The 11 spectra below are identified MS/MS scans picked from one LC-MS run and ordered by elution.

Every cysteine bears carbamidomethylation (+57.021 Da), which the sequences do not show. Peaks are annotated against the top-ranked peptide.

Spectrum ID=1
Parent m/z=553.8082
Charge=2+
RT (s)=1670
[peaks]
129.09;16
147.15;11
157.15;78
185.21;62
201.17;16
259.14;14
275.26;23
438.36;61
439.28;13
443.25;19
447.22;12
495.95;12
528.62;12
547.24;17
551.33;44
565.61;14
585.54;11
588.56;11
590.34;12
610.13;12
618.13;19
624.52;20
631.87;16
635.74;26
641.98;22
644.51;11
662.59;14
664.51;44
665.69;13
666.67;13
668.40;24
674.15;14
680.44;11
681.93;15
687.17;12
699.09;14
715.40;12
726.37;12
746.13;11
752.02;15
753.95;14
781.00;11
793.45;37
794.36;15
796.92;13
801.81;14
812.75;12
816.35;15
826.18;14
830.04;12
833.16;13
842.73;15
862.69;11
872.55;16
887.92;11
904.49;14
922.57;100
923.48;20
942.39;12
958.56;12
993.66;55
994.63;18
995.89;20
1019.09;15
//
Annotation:
  147.15 y(1)
  157.15 a(2)
  185.21 b(2)
  201.17 y(2)-NH3
  275.26 y(3)
  438.36 y(4)
  439.28 y(4) 13C
  443.25 b(4)
  551.33 y(5)
  664.51 y(6)
  665.69 y(6) 13C
  793.45 y(7)
  794.36 y(7) 13C
  922.57 y(8)
  923.48 y(8) 13C
  993.66 y(9)
  994.63 y(9) 13C
Putative peptide: LAEEIIYGAK, probability 99%

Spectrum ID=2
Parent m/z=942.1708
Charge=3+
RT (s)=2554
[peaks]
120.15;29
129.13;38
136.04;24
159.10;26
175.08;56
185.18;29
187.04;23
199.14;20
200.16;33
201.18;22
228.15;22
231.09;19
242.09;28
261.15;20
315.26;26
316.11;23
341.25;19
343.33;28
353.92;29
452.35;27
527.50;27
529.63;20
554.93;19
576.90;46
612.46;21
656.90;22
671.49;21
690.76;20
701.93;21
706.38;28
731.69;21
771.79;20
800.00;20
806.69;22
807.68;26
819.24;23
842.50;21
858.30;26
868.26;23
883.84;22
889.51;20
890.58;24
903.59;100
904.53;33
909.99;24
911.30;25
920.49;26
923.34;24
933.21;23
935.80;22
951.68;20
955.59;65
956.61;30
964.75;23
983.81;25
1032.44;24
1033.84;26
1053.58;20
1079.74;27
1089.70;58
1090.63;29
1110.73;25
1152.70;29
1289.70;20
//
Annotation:
  175.08 y(1)
  452.35 y(8)^2
  527.50 b(11)^2
  576.90 b(12)^2
  806.69 y(7)
  903.59 y(8)
  904.53 y(8) 13C
  1032.44 y(9)
  1053.58 b(11)
  1089.70 y(10)
  1090.63 y(10) 13C
  1152.70 b(12)
  1289.70 y(12)
Putative peptide: GNLVNKGEAIGVIAAQSIGEPGTQLTMR, probability 90%

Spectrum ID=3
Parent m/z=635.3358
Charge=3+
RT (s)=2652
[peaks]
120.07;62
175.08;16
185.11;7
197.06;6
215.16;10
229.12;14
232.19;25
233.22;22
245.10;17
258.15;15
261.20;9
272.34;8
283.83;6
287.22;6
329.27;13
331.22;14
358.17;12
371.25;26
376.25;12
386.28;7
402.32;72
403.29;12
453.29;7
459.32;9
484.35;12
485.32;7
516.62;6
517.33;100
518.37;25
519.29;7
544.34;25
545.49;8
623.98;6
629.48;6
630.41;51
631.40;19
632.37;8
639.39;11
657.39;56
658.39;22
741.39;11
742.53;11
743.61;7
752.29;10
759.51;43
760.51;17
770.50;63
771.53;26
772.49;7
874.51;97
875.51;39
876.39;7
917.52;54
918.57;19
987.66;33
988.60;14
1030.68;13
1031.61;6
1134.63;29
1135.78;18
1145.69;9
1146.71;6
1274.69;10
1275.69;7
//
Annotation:
  120.07 imm(F)
  175.08 y(1)
  215.16 y(2)-NH3
  232.19 y(2)
  287.22 b(3)
  329.27 b(6)^2
  331.22 y(3)
  402.32 y(4)
  403.29 y(4) 13C
  459.32 b(8)^2
  517.33 y(5)
  518.37 y(5) 13C
  544.34 b(5)
  545.49 b(5) 13C
  630.41 y(6)
  631.40 y(6) 13C
  639.39 b(6)-H2O
  657.39 b(6)
  658.39 b(6) 13C
  741.39 y(7)-H2O
  759.51 y(7)
  760.51 y(7) 13C
  770.50 b(7)
  771.53 b(7) 13C
  874.51 y(8)
  875.51 y(8) 13C
  917.52 b(8)
  918.57 b(8) 13C
  987.66 y(9)
  988.60 y(9) 13C
  1030.68 b(9)
  1031.61 b(9) 13C
  1134.63 y(10)
  1135.78 y(10) 13C
  1145.69 b(10)
  1146.71 b(10) 13C
  1274.69 b(11)
  1275.69 b(11) 13C
Putative peptide: KSAPCIIFIDEIDAVGR, probability 99%

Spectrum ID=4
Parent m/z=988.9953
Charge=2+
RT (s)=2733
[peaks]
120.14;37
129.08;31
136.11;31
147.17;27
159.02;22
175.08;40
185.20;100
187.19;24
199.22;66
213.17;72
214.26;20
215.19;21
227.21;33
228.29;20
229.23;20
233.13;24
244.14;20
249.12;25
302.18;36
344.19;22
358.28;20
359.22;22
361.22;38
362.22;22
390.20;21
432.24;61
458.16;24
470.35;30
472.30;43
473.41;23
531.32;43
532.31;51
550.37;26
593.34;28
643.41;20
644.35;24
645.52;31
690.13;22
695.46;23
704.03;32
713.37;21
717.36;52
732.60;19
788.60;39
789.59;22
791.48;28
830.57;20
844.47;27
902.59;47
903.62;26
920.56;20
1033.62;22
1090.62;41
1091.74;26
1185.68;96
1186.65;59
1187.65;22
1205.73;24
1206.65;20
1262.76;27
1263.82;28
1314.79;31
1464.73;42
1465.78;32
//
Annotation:
  120.14 imm(F)
  129.08 y(1)-H2O
  147.17 y(1)
  302.18 b(3)
  358.28 y(3)-NH3
  472.30 y(4)
  532.31 b(5)-H2O
  550.37 b(5)
  593.34 y(11)^2
  643.41 y(6)
  645.52 b(6)-H2O
  713.37 y(7)-NH3
  844.47 y(8)
  1185.68 y(11)
  1186.65 y(11) 13C
  1314.79 y(12)
Putative peptide: GMIFTIEPMINSGNPEVK, probability 90%

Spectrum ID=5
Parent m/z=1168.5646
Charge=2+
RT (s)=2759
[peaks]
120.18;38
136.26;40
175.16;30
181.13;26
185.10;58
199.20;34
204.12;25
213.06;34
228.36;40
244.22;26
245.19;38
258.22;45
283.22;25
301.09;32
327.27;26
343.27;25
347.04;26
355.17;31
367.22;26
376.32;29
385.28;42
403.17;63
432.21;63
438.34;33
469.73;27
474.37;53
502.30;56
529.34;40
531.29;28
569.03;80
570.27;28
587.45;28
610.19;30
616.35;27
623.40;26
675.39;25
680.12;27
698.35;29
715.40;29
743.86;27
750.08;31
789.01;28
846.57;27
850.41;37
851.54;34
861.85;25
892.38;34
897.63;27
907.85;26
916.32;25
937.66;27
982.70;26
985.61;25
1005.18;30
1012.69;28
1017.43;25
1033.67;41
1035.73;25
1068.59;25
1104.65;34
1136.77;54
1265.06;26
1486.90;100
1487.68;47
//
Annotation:
  120.18 a(1)
  136.26 imm(Y)
  175.16 y(1)
  245.19 b(2)
  385.28 b(4)-H2O
  403.17 b(4)
  432.21 y(3)
  502.30 b(5)
  531.29 a(6)
  698.35 y(6)-NH3
  715.40 y(6)
  743.86 y(13)^2
  846.57 y(7)
  850.41 b(8)
  1104.65 y(9)
  1486.90 y(13)
Putative peptide: M(ox)PSAVGYQPTLAEEMGLLQER, probability 90%

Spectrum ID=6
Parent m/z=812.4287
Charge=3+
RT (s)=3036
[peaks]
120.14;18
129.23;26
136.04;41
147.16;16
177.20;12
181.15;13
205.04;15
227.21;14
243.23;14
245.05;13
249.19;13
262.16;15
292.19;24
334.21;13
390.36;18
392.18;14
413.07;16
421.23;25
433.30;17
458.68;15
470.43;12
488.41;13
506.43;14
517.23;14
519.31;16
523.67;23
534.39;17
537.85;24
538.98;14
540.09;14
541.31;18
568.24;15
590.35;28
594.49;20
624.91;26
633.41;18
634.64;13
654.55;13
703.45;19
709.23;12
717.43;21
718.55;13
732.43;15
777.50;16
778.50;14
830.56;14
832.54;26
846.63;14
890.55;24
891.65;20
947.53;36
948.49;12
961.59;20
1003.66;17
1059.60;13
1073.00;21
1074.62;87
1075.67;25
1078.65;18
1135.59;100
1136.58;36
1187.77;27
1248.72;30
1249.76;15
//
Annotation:
  136.04 imm(Y)
  147.16 y(1)
  262.16 y(2)
  292.19 b(2)
  390.36 y(3)
  421.23 b(3)
  519.31 y(4)
  534.39 b(4)
  537.85 b(9)^2
  568.24 y(10)^2
  590.35 y(5)
  594.49 b(10)^2
  624.91 y(11)^2
  703.45 y(6)
  777.50 b(6)
  832.54 y(7)
  890.55 b(7)
  947.53 y(8)
  948.49 y(8) 13C
  1003.66 b(8)
  1074.62 b(9)
  1075.67 b(9) 13C
  1078.65 y(9) or b(19)-H2O^2
  1135.59 y(10)
  1136.58 y(10) 13C
  1187.77 b(10)
  1248.72 y(11)
  1249.76 y(11) 13C
Putative peptide: YQELKDIIAILGMDELAEKDK, probability 99%

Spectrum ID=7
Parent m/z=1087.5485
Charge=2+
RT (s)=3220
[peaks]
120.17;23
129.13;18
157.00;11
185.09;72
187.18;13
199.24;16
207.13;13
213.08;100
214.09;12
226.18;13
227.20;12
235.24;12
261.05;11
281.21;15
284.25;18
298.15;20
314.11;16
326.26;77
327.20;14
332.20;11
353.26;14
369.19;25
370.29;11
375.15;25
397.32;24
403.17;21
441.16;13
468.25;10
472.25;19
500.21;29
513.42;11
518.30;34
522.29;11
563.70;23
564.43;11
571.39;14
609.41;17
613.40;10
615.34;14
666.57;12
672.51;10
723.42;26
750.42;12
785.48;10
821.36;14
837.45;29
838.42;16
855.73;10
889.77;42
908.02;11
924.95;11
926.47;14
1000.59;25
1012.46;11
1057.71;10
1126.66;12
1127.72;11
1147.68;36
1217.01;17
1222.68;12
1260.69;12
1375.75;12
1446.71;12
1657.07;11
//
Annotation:
  120.17 imm(F)
  129.13 y(1)-H2O
  185.09 a(2)
  213.08 b(2)
  261.05 y(2)
  298.15 a(3)
  326.26 b(3)
  369.19 a(4)
  375.15 y(3)
  397.32 b(4)
  522.29 y(4)
  609.41 y(5)
  723.42 y(6)
  837.45 y(7)
  838.42 y(7) 13C
  889.77 y(15)^2
  924.95 y(16)^2
  1000.59 y(8)
  1147.68 y(9)
  1260.69 y(10)
  1375.75 y(11)
  1446.71 y(12)
Putative peptide: VIIAPSFADIFYNNSFNNK, probability 99%

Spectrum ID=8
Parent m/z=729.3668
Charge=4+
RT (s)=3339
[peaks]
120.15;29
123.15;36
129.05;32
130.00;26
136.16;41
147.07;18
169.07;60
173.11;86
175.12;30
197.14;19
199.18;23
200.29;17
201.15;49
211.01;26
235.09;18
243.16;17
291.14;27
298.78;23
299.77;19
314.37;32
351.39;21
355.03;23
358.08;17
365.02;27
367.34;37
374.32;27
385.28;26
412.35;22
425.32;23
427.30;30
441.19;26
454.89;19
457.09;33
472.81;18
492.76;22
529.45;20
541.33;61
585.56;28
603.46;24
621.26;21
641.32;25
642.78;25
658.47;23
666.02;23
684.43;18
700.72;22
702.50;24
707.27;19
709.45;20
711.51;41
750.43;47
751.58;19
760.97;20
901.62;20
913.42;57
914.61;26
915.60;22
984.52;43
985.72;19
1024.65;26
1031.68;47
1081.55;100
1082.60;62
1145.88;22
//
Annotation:
  120.15 imm(F)
  136.16 imm(Y)
  173.11 b(2)
  175.12 y(1)
  374.32 y(3)
  492.76 y(8)^2
  541.33 y(9)^2
  603.46 y(5)
  641.32 y(11)^2
  702.50 b(13)-H2O^2
  711.51 b(13)^2
  750.43 y(6) or b(7)
  760.97 b(14)^2
  913.42 y(7)
  914.61 y(7) 13C
  984.52 y(8)
  1081.55 y(9)
  1082.60 y(9) 13C
Putative peptide: TAEDYLGETIKEAVITVPAYFNDAQR, probability 90%

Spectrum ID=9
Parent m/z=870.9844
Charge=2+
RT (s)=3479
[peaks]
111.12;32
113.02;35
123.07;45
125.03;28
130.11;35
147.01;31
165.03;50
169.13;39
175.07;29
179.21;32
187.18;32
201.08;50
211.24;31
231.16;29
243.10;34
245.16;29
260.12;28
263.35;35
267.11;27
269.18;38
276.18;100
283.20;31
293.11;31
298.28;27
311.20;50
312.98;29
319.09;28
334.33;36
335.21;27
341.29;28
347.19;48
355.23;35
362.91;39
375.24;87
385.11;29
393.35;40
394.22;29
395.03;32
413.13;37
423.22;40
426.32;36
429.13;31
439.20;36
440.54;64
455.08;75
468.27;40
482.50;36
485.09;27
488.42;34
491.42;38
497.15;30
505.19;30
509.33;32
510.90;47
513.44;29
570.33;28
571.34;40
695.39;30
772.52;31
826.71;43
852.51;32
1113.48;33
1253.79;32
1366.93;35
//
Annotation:
  147.01 y(1)
  260.12 y(2)
  276.18 b(2)
  347.19 a(3)
  375.24 b(3)
  423.22 y(3)
  488.42 b(4)
  570.33 y(4)
  571.34 b(5)-H2O
  1253.79 y(10)
  1366.93 y(11)
Putative peptide: M(ox)QVLTIQDLIFYIK, probability 99%

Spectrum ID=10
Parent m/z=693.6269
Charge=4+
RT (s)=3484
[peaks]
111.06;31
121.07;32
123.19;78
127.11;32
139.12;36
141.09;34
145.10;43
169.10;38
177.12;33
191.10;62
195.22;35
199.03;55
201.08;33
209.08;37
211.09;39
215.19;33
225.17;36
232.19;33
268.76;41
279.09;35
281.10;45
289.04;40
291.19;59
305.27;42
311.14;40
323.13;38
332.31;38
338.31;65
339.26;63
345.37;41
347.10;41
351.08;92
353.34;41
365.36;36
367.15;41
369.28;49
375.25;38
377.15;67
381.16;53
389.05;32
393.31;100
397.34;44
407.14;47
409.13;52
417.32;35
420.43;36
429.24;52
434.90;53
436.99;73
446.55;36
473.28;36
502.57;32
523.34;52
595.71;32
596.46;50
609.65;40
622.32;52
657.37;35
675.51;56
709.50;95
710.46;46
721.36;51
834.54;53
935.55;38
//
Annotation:
  145.10 b(2)
  409.13 y(3)
  523.34 y(4)
  596.46 b(6)
  622.32 y(5)
  709.50 b(7)
  710.46 b(7) 13C
  721.36 y(6)
  834.54 y(7)
  935.55 y(8)
Putative peptide: SGKPLLIISEDLEGEALATLVVNSM(ox)R, probability 90%

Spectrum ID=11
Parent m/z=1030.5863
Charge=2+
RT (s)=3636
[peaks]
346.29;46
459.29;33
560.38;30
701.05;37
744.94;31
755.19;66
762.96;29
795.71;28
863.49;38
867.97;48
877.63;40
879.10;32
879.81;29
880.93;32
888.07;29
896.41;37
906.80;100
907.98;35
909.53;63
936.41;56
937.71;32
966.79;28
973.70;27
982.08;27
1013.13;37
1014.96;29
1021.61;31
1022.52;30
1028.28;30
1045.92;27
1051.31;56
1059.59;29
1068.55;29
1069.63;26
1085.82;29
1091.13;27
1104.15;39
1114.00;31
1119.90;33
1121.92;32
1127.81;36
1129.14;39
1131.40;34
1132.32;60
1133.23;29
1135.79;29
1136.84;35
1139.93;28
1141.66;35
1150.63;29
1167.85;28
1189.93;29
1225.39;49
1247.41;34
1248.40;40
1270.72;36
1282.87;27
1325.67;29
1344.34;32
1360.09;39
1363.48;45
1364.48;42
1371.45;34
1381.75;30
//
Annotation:
  346.29 y(3)
  459.29 y(4)
  560.38 y(5)
  1021.61 precursor-H2O^2
  1141.66 y(10)
  1270.72 y(11)
Putative peptide: LLDFTSLELQNIITLAQK, probability 90%

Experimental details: The sample derives from Buchnera aphidicola str. APS (Acyrthosiphon pisum). Conditions of this sample: strain: APS (symbiont of Acyrthosiphon pisum); material: Buchnera cells isolated from pea aphids; host: Acyrthosiphon pisum line LSR1, 4th instar. The proteins had been digested by trypsin. Instrument for these spectra: Orbitrap Fusion. Expect fragment mass errors of up to 0.5 m/z.